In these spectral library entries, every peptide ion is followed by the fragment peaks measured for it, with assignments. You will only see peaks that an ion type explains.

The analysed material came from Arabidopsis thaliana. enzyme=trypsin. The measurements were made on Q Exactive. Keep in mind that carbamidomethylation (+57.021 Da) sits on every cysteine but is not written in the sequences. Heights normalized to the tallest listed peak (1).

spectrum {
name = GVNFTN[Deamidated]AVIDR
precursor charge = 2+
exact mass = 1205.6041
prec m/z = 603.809
- (573.337,0.46) "y5"
- (688.366,0.64) "y6"
- (789.414,1.00) "y7"
- (936.478,0.34) "y8"
- (1050.521,0.29) "y9"
}
Certainty: 99%